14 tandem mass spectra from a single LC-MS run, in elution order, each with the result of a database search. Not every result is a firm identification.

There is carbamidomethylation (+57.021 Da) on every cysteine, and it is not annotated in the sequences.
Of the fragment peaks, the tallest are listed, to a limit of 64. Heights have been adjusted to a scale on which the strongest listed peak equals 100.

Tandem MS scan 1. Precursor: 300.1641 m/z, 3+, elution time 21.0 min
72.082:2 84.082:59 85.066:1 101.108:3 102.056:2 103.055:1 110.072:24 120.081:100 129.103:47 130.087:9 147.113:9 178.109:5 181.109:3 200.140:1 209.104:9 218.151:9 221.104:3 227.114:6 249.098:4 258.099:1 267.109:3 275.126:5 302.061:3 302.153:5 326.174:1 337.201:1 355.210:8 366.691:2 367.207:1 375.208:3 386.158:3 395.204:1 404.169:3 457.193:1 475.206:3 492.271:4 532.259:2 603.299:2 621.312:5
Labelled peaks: 147.113 [y1]; 218.151 [y2]; 355.210 [y3]; 178.109 [y3++]; 492.271 [y4]; 621.312 [y5]; 375.208 [y6++]; 129.103 [y1-H2O]; 130.087 [y1-NH3]; 200.140 [y2-H2O]; 337.201 [y3-H2O]; 603.299 [y5-H2O]; 302.153 [y5-H2O++]; 366.691 [y6-NH3++]; 181.109 [HA-CO internal]; 209.104 [HA internal]; 249.098 [EH-H2O internal]; 267.109 [EH internal]; 275.126 [HH internal]; 386.158 [EHH-H2O internal]; 395.204 [KEH internal]; 404.169 [EHH internal]; 475.206 [EHHA internal]; 84.082 [Imm-K-NH3]; 101.108 [Imm-K]; 102.056 [Imm-E]; 110.072 [Imm-H]; 120.081 [Imm-F]
Possible peptides:
- FKEHHAK via the M+2 peak (confidence 0.99)
Calculated monoisotopic mass: 895.4664 Da
Bond coverage: 6 of 6
Measured neutral mass: 897.470 Da (M+2 peak)
Residues the ladder does not order: none

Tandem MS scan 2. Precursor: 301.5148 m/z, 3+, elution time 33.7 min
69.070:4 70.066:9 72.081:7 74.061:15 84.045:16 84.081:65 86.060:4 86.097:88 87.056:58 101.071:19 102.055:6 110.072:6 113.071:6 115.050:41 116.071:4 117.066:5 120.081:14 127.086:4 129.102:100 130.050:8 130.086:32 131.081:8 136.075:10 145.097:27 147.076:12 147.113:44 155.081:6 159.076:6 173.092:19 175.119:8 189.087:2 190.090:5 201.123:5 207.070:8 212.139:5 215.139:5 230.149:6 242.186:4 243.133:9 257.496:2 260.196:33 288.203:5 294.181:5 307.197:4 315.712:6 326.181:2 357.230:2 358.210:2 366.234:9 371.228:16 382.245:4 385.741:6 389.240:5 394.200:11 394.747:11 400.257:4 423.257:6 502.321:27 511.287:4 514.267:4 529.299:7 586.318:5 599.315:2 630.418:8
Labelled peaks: 147.113 [y1]; 74.061 [y1++]; 260.196 [y2]; 389.240 [y3]; 502.321 [y4]; 630.418 [y5]; 315.712 [y5++]; 366.234 [y6++]; 394.747 [y7++]; 423.257 [y8++]; 115.050 [b2]; 129.102 [y1-H2O]; 130.086 [y1-NH3]; 242.186 [y2-H2O]; 371.228 [y3-H2O]; 307.197 [y5-NH3++]; 357.230 [y6-H2O++]; 385.741 [y7-H2O++]; 87.056 [a2]; 131.081 [GT-CO internal]; 159.076 [GT internal]; 212.139 [TK-H2O internal]; 215.139 [LE-CO internal]; 230.149 [TK internal]; 243.133 [LE internal]; 400.257 [GTKL internal]; 84.045 [Imm-E-H2O]; 84.081 [Imm-K-NH3]; 86.097 [Imm-L/I]; 102.055 [Imm-E]
Possible peptides:
- GGGTKLEIK (confidence 0.99)
Calculated monoisotopic mass: 901.5233 Da
Bond coverage: 8 of 8
Measured neutral mass: 901.523 Da
Cleavage: one end was not made by the enzyme
Residues the ladder does not order: none

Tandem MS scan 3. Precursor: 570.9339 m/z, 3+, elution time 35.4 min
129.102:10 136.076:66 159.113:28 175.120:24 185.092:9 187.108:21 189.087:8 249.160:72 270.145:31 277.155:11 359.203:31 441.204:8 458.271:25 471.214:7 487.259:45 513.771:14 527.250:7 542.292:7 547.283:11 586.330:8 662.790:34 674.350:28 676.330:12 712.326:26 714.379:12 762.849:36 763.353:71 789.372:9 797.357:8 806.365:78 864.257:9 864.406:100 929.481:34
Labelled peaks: 175.120 [y1]; 359.203 [y3]; 458.271 [y4]; 674.350 [y6]; 662.790 [y12++]; 712.326 [y13++]; 762.849 [y14++]; 806.365 [y15++]; 187.108 [b2]; 797.357 [y15-H2O++]; 270.145 [b3-H2O]; 159.113 [a2]; 185.092 [PS internal]; 189.087 [ST internal]
Possible peptides:
- VSTVTTHSSDSEVPSR with a sodium ion in place of a proton (+21.982 Da); the site is not settled (confidence 0.90)
Measured neutral mass: 1709.780 Da

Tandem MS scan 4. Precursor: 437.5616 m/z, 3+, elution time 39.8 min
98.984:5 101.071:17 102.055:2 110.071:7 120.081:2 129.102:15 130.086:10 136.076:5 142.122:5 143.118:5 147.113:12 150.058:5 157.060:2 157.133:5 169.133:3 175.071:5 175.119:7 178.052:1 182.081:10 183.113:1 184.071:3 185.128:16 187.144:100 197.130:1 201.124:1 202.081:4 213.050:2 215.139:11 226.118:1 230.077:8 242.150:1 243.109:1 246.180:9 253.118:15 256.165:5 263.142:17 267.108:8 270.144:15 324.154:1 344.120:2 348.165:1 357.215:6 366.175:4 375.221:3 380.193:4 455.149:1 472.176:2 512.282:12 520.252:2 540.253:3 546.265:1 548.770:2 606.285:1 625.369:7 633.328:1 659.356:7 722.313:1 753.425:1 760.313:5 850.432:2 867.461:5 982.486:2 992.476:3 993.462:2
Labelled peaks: 147.113 [y1]; 246.180 [y2]; 375.221 [y3]; 512.282 [y4]; 625.369 [y5]; 753.425 [y6]; 867.461 [y7]; 982.486 [y8]; 548.770 [y9++]; 215.139 [b2]; 129.102 [y1-H2O]; 130.086 [y1-NH3]; 357.215 [y3-H2O]; 850.432 [y7-NH3]; 540.253 [y9-NH3++]; 197.130 [b2-H2O]; 187.144 [a2]; 202.081 [ND-CO internal]; 230.077 [ND internal]; 242.150 [QI internal]; 243.109 [NQ internal]; 267.108 [HE internal]; 344.120 [NDN internal]; 348.165 [HEV-H2O internal]; 366.175 [HEV internal]; 380.193 [IHE internal]; 472.176 [NDNQ internal]; 101.071 [Imm-Q]; 102.055 [Imm-E]; 110.071 [Imm-H]
Possible peptides:
- TLNDNQIHEVK (confidence 0.99)
Calculated monoisotopic mass: 1309.6626 Da
Bond coverage: 9 of 10
Measured neutral mass: 1309.663 Da
Cleavage: one end was not made by the enzyme
Residues the ladder does not order: T1-L2

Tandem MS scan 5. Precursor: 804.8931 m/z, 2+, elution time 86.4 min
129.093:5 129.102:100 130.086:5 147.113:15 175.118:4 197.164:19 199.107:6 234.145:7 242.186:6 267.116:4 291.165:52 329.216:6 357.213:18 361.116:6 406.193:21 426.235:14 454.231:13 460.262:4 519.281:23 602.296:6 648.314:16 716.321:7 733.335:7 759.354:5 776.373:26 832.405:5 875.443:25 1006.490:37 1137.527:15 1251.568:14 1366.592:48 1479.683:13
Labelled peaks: 147.113 [y1]; 234.145 [y2]; 291.165 [y3]; 406.193 [y4]; 519.281 [y5]; 648.314 [y6]; 776.373 [y7]; 875.443 [y8]; 1006.490 [y9]; 1137.527 [y10]; 1251.568 [y11]; 1366.592 [y12]; 1479.683 [y13]; 242.186 [b2]; 357.213 [b3]; 602.296 [b5]; 733.335 [b6]; 832.405 [b7]; 129.102 [y1-H2O]; 130.086 [y1-NH3]; 759.354 [y7-NH3]; 454.231 [b4-NH3]; 329.216 [a3]; 361.116 [DNM internal]
Possible peptides:
- KIDNMMVQELDGSK via the M+1 peak (confidence 0.99)
Calculated monoisotopic mass: 1606.7695 Da
Bond coverage: 13 of 13
Organism: Plasmodium berghei
Measured neutral mass: 1607.772 Da (M+1 peak)
Residues the ladder does not order: none

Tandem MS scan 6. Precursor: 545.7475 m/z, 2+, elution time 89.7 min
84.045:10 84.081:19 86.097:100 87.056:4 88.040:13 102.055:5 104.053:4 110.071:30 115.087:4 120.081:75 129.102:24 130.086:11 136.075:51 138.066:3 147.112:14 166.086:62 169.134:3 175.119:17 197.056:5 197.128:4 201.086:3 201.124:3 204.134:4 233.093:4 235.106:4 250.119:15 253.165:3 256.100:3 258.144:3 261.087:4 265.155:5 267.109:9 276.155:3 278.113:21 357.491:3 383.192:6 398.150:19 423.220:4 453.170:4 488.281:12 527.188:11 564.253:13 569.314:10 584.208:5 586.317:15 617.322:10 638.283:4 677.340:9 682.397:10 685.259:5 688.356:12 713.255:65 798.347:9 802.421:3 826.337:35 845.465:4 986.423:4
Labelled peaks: 166.086 [y1]; 265.155 [y2]; 261.087 [b2]; 398.150 [b3]; 527.188 [b4]; 584.208 [b5]; 713.255 [b6]; 826.337 [b7]; 233.093 [a2]; 685.259 [a6]; 798.347 [a7]; 267.109 [EH internal]; 453.170 [EHEG internal]; 84.045 [Imm-E-H2O]; 86.097 [Imm-L/I]; 102.055 [Imm-E]; 104.053 [Imm-M]; 110.071 [Imm-H]; 120.081 [Imm-F]
Possible peptides:
- MEHEGEIVF (confidence 0.99)
Calculated monoisotopic mass: 1089.4801 Da
Bond coverage: 7 of 8
Measured neutral mass: 1089.480 Da
Cleavage: one end was not made by the enzyme
Residues the ladder does not order: M1-E2

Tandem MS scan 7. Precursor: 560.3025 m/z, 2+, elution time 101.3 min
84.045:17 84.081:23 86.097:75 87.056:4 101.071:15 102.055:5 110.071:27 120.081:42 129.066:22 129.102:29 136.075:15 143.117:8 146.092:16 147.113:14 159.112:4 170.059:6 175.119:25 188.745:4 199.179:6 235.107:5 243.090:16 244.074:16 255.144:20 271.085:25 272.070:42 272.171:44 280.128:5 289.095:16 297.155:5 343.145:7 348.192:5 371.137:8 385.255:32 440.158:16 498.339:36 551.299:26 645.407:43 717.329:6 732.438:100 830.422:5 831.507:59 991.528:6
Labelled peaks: 175.119 [y1]; 272.171 [y2]; 385.255 [y3]; 498.339 [y4]; 645.407 [y5]; 732.438 [y6]; 831.507 [y7]; 991.528 [y8]; 289.095 [b2]; 255.144 [y2-NH3]; 271.085 [b2-H2O]; 272.070 [b2-NH3]; 371.137 [b3-NH3]; 830.422 [b7-H2O]; 101.071 [a1]; 551.299 [p-H2O++]; 235.107 [SF internal]; 348.192 [SFI internal]; 84.045 [Imm-Q-NH3]; 86.097 [Imm-L/I]; 120.081 [Imm-F]
Possible peptides:
- QCVSFIIPR (confidence 0.99)
Calculated monoisotopic mass: 1118.5907 Da
Bond coverage: 8 of 8
Measured neutral mass: 1118.590 Da
Cleavage: one end was not made by the enzyme
Residues the ladder does not order: none

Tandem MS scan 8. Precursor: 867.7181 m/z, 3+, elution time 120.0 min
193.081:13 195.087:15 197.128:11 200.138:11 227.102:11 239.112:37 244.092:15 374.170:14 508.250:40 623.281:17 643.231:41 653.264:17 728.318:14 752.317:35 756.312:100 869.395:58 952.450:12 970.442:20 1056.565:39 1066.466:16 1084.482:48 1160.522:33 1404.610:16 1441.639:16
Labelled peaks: 193.081 [y2]; 1160.522 [y11]; 239.112 [b2]; 643.231 [b6]; 756.312 [b7]; 869.395 [b8]; 970.442 [b9]; 1084.482 [b10]; 1441.639 [b13]; 1066.466 [b10-H2O]; 728.318 [a7]; 197.128 [VP internal]; 227.102 [PE internal]; 374.170 [PEF internal]; 508.250 [PSSHV internal]
Possible peptides:
- THSDSDILTNIEDPSSHVPEFSSS (confidence 0.90)
Calculated monoisotopic mass: 2600.1514 Da
Bond coverage: 8 of 23
Measured neutral mass: 2600.132 Da
Cleavage: one end was not made by the enzyme
Residues the ladder does not order: T1-H2, S3-D6, I11-D13, P14-S22

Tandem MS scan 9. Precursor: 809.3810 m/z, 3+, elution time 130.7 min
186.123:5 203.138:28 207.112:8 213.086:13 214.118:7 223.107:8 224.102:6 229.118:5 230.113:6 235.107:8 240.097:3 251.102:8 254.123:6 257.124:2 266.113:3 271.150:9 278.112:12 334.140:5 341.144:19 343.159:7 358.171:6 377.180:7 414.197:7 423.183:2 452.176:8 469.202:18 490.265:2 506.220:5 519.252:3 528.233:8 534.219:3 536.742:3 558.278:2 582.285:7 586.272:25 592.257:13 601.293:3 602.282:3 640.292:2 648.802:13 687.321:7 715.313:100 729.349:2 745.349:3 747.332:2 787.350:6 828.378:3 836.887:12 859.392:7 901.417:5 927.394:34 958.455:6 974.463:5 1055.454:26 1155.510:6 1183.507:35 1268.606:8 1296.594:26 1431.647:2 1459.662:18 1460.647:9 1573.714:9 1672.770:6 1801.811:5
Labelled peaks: 203.138 [y2]; 271.150 [b2]; 229.118 [b3++]; 586.272 [b4]; 715.313 [b5]; 927.394 [b7]; 1055.454 [b8]; 528.233 [b8++]; 1183.507 [b9]; 592.257 [b9++]; 1296.594 [b10]; 648.802 [b10++]; 1459.662 [b11]; 1573.714 [b12]; 787.350 [b12++]; 1672.770 [b13]; 836.887 [b13++]; 1801.811 [b14]; 901.417 [b14++]; 254.123 [b2-NH3]; 640.292 [b10-NH3++]; 828.378 [b13-NH3++]; 558.278 [a4]; 687.321 [a5]; 1155.510 [a9]; 1268.606 [a10]; 186.123 [NV-CO internal]; 207.112 [YA-CO internal]; 213.086 [PD internal]; 214.118 [NV internal]; 223.107 [SY-CO internal]; 235.107 [YA internal]; 251.102 [SY internal]; 257.124 [QQ internal]; 278.112 [YN internal]; 341.144 [PDQ internal]; 343.159 [NVE internal]; 377.180 [YNV internal]; 414.197 [NVEA internal]; 423.183 [ATSY internal]; 469.202 [PDQQ internal]; 490.265 [LYNV internal]; 506.220 [YNVE internal]; 519.252 [QLYN internal]; 582.285 [PDQQL internal]; 745.349 [PDQQLY internal]
Possible peptides:
- NRWEEPDQQLYNVEATSYAL (confidence 0.99)
Calculated monoisotopic mass: 2425.1186 Da
Bond coverage: 13 of 19
Measured neutral mass: 2425.121 Da
Cleavage: one end was not made by the enzyme
Residues the ladder does not order: N1-R2, P6-D7, A15-Y18, A19-L20

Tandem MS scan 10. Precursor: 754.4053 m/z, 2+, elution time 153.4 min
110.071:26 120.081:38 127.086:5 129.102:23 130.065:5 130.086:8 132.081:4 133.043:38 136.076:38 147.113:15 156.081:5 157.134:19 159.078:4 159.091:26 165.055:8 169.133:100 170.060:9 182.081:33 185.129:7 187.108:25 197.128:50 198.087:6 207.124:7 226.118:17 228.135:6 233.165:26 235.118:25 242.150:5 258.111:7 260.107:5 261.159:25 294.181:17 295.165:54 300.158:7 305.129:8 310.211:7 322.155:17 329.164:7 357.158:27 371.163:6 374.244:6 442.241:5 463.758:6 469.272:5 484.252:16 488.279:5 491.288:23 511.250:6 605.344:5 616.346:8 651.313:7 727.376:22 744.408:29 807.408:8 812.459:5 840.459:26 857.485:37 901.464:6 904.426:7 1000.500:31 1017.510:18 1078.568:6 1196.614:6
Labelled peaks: 182.081 [y1]; 295.165 [y2]; 491.288 [y4]; 651.313 [y5]; 261.159 [b2]; 374.244 [b3]; 488.279 [b4]; 616.346 [b5]; 744.408 [b6]; 857.485 [b7]; 1017.510 [b8]; 727.376 [b6-NH3]; 840.459 [b7-NH3]; 1000.500 [b8-NH3]; 1196.614 [b10-NH3]; 233.165 [a2]; 169.133 [PV-CO internal]; 197.128 [PV internal]; 228.135 [LN internal]; 242.150 [QI internal]; 310.211 [PVL internal]; 357.158 [CPV internal]; 484.252 [LNQQ internal]; 120.081 [Imm-F]; 133.043 [Imm-C(cam)]; 136.076 [Imm-Y]
Possible peptides:
- FLLNQQICPVLY (confidence 0.99)
Calculated monoisotopic mass: 1506.7905 Da
Bond coverage: 9 of 11
Measured neutral mass: 1506.796 Da
Cleavage: one end was not made by the enzyme
Residues the ladder does not order: F1-L2, P9-V10

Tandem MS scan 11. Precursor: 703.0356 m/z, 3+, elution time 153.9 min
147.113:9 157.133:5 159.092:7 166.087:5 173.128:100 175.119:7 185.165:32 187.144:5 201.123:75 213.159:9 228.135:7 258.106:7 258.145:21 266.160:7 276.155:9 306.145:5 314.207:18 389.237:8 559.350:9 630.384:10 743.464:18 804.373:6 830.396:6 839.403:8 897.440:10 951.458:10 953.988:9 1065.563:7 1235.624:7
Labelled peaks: 147.113 [y1]; 276.155 [y2]; 389.237 [y3]; 559.350 [y5]; 630.384 [y6]; 743.464 [y7]; 1065.563 [y10]; 897.440 [y17++]; 953.988 [y18++]; 201.123 [b2]; 314.207 [b3]; 258.145 [y2-H2O]; 839.403 [y16-NH3++]; 173.128 [a2]; 185.165 [VL-CO internal]; 213.159 [VL internal]; 228.135 [VQ internal]; 258.106 [QE internal]
Possible peptides:
- TVLVQESDGIGNELAGLIEK and a sodium ion in place of a proton (+21.982 Da), position not fixed by the fragments (confidence 0.40)
Measured neutral mass: 2106.085 Da

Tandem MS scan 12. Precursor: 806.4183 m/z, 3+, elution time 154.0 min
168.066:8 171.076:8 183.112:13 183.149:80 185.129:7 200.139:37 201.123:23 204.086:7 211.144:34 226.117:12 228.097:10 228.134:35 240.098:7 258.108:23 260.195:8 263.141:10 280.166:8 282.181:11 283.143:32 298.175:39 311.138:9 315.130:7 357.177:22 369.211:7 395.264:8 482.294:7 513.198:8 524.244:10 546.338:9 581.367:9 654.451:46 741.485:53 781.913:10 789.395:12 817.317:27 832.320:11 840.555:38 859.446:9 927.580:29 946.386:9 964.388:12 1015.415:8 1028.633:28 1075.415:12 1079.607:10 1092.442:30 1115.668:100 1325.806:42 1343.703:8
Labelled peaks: 260.195 [y2]; 654.451 [y6]; 741.485 [y7]; 840.555 [y8]; 927.580 [y9]; 1028.633 [y10]; 1115.668 [y11]; 1325.806 [y13]; 228.134 [b2]; 357.177 [b3]; 817.317 [b7]; 964.388 [b8]; 1092.442 [b9]; 1075.415 [b9-NH3]; 200.139 [a2]; 183.112 [IS-H2O internal]; 183.149 [PI-CO internal]; 185.129 [LA internal]; 201.123 [IS internal]; 211.144 [PI internal]; 226.117 [QP internal]; 258.108 [Q(deam)Q internal]; 280.166 [PIS-H2O internal]; 282.181 [PLA internal]; 298.175 [PIS internal]; 369.211 [SPLA internal]; 395.264 [PLAL internal]
Possible peptides:
- NLQ(deam)QCDGFQPISTSVSPLALIK (confidence 0.90)
- N(deam)LQQCDGFQPISTSVSPLALIK (confidence 0.05)
Calculated monoisotopic mass: 2416.2308 Da
Bond coverage: 12 of 21
Measured neutral mass: 2416.233 Da
Residues the ladder does not order: N1-L2, Q4-G7, P10-I11, P17-L20, I21-K22

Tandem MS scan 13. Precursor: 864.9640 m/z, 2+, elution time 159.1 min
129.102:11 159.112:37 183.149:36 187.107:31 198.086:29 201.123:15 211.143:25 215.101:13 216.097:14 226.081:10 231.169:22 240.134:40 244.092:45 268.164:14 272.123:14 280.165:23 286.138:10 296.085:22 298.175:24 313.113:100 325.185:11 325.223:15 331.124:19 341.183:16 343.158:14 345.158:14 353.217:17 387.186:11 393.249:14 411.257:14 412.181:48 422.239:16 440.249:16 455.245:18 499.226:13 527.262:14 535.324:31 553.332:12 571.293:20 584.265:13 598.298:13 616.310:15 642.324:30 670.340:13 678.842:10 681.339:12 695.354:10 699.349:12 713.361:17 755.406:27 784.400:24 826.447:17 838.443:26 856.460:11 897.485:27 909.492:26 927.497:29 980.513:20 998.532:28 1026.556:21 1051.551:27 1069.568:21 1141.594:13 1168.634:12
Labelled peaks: 231.169 [y2]; 240.134 [b3]; 353.217 [b4]; 440.249 [b5]; 553.332 [b6]; 713.361 [b7]; 784.400 [b8]; 897.485 [b9]; 998.532 [b10]; 1069.568 [b11]; 1168.634 [b12]; 422.239 [b5-H2O]; 535.324 [b6-H2O]; 695.354 [b7-H2O]; 980.513 [b10-H2O]; 1051.551 [b11-H2O]; 325.223 [a4]; 280.165 [PLS-H2O internal]; 286.138 [AVD internal]; 298.175 [PLS internal]; 313.113 [DQS-H2O internal]; 331.124 [DQS internal]; 343.158 [VDQ internal]; 345.158 [LCA internal]; 387.186 [TAVD internal]; 411.257 [PLSL internal]; 571.293 [PLSLC internal]; 642.324 [PLSLCA internal]
Possible peptides:
- AAPLSLCALTAVDQSVL (confidence 0.99)
Calculated monoisotopic mass: 1727.9128 Da
Bond coverage: 11 of 16
Measured neutral mass: 1727.913 Da
Cleavage: one end was not made by the enzyme
Residues the ladder does not order: A1-P3, D13-S15, V16-L17

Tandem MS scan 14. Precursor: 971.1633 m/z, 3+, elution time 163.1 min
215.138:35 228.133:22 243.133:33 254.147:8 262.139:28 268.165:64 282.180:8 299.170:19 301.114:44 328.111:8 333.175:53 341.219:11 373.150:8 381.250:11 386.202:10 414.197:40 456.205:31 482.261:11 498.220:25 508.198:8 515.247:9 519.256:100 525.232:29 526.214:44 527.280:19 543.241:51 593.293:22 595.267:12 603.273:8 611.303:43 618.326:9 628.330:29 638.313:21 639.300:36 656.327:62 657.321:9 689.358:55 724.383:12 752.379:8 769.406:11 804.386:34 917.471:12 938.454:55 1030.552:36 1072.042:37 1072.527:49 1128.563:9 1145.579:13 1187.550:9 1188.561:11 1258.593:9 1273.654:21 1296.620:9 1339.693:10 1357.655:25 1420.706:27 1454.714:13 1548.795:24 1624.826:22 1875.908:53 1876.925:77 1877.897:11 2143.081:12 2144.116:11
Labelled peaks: 262.139 [y2]; 333.175 [y3]; 519.256 [y4]; 618.326 [y5]; 689.358 [y6]; 804.386 [y7]; 917.471 [y8]; 1030.552 [y9]; 1145.579 [y10]; 1273.654 [y11]; 1420.706 [y12]; 1548.795 [y13]; 1875.908 [y16]; 938.454 [y16++]; 2143.081 [y19]; 1072.042 [y19++]; 1128.563 [y20++]; 243.133 [b2]; 543.241 [b5]; 656.327 [b6]; 769.406 [b7]; 525.232 [b5-H2O]; 526.214 [b5-NH3]; 638.313 [b6-H2O]; 639.300 [b6-NH3]; 752.379 [b7-NH3]; 215.138 [a2]; 515.247 [a5]; 628.330 [a6]; 228.133 [NL internal]; 268.165 [PAV internal]; 282.180 [IPA internal]; 299.170 [ANL internal]; 301.114 [N(deam)AN internal]; 328.111 [PDD internal]; 341.219 [NLI internal]; 373.150 [WAD internal]; 381.250 [IPAV internal]; 414.197 [N(deam)ANL internal]; 456.205 [PDDK internal]; 595.267 [PAVPDD internal]; 603.273 [PDDKF internal]; 1876.925 [y16 isotope]
Possible peptides:
- IEN(deam)ANLIPAVPDDKFQDLLDAVWADK (confidence 0.60)
- IENAN(deam)LIPAVPDDKFQDLLDAVWADK (confidence 0.35)
Measured neutral mass: 2910.468 Da

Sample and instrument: The enzyme used for digestion was trypsin. Acquisition instrument: Q Exactive Plus.